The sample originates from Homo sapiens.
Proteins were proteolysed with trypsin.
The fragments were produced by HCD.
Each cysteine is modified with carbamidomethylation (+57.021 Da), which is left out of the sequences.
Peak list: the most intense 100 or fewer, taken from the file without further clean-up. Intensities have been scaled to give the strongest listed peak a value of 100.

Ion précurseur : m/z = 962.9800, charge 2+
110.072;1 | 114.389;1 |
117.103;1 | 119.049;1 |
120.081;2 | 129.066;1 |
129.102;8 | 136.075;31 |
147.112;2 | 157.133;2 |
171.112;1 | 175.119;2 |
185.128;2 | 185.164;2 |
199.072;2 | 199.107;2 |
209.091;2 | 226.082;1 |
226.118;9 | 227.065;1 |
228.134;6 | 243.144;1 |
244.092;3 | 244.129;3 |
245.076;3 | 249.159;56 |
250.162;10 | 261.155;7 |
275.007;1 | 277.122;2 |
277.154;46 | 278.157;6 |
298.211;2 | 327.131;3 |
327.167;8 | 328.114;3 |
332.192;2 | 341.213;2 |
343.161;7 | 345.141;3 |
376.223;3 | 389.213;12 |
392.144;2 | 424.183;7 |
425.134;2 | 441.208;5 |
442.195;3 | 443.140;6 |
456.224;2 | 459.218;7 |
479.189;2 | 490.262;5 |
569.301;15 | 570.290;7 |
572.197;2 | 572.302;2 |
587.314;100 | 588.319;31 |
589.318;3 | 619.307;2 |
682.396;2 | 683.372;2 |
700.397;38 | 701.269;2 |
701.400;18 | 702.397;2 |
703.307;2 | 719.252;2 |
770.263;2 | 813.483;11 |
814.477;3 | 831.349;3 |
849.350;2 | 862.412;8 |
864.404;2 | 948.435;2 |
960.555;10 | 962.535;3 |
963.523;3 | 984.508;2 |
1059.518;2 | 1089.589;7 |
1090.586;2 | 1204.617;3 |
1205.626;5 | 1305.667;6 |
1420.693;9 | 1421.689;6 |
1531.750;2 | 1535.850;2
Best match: YLVQDTDEFILPTGANK as its M+1 isotope
Confidence: 0.65
Also possible: YLVQ[Deamidated]DTDEFILPTGANK [0.25]
Either deamidation, or the instrument picked a heavier isotope.
Interpreted peaks, taking the likeliest candidate: imm(F) = 120.08 | int. GA = 129.07 | y1-H2O = 129.10 | imm(Y) = 136.08 | y1 = 147.11 | int. PT-CO = 171.11 | int. PT = 199.11 | int. DE-H2O = 227.07 | int. VQ = 228.13 | y2-H2O = 243.14 | int. QD = 244.09 | y2-NH3 = 244.13 | int. DE = 245.08 | a2 = 249.16 | a2 iso1 = 250.16 | y2 = 261.16 | b2 = 277.15 | b2 iso1 = 278.16 | int. QDT-H2O = 327.13 | int. PTGA = 327.17 | y3 = 332.19 | int. VQD = 343.16 | int. QDT = 345.14 | b3 = 376.22 | y4 = 389.21 | int. DEF = 392.14 | int. PTGAN = 441.21 | y5 = 490.26 | y6-H2O = 569.30 | y6-NH3 = 570.29 | y6 = 587.31 | y6 iso1 = 588.32 | y6 iso2 = 589.32 | b5 = 619.31 | y7-NH3 = 683.37 | y7 = 700.40 | y7 iso1 = 701.40 | y7 iso2 = 702.40 | y8 = 813.48 | y9 = 960.56 | y10 = 1089.59 | y10 iso1 = 1090.59 | y11 = 1204.62 | y11 iso1 = 1205.63 | y12 = 1305.67 | y13 = 1420.69 | y13 iso1 = 1421.69